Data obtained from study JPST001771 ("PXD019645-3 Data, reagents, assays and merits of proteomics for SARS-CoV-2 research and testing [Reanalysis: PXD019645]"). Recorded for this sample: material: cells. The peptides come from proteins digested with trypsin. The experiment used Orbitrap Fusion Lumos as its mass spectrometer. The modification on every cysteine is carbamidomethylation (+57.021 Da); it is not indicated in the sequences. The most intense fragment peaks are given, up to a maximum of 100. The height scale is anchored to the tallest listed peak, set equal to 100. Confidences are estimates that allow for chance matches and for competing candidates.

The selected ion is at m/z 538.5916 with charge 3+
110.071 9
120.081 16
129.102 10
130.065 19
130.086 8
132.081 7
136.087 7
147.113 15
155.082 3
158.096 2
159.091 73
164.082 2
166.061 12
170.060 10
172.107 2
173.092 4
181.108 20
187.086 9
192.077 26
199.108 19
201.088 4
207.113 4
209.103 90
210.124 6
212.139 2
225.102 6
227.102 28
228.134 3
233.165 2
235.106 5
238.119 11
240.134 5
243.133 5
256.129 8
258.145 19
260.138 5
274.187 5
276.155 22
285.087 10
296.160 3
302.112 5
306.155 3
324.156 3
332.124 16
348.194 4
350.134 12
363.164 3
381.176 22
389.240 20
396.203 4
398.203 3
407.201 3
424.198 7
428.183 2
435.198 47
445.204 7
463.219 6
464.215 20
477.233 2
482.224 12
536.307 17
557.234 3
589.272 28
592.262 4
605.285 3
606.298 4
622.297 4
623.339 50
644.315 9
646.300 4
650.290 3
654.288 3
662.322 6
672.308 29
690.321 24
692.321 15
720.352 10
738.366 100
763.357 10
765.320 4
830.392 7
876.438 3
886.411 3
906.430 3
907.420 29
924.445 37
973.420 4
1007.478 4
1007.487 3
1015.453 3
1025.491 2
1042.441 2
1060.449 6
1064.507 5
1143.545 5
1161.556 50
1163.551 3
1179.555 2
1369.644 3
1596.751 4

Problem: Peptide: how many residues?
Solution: 14 residues.

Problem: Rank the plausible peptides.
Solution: AHPEPGTWDSFLEK
Match probability: 99%

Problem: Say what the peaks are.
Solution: imm(H) (110.07); imm(F) (120.08); y1-18 (129.10); y1-17 (130.09); y1 (147.11); internal PG (155.08); imm(W) (159.09); a2 (181.11); internal PE-28 (199.11); internal SF-28 (207.11); b2 (209.10); internal PE (227.10); internal SF (235.11); internal PGT-18 (238.12); internal LE (243.13); internal PGT (256.13); y2-18 (258.15); y2 (276.16); internal WD (302.11); b3 (306.16); internal PEP (324.16); internal DSF-18 (332.12); internal SFL (348.19); internal DSF (350.13); internal PEPG (381.18); y3 (389.24); a4 (407.20); b4 (435.20); internal DSFL (463.22); internal SFLE (477.23); internal PEPGT (482.22); y4 (536.31); internal PGTWD (557.23); b6 (589.27); y5 (623.34); y11-17^2 (646.30); a7 (662.32); b7-18 (672.31); b7 (690.32); y6-18 (720.35); y6 (738.37); y13-17^2 (763.36); y7-18 (906.43); y7-17 (907.42); y7 (924.45); b9-18 (973.42); y8-18 (1007.49); y8 (1025.49); b10-18 (1060.45); y9-18 (1064.51); y10-18 (1161.56)

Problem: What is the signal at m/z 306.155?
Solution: The peak at m/z 306.155 comes from b3, that is, the first 3 residues (AHP), charge 1+.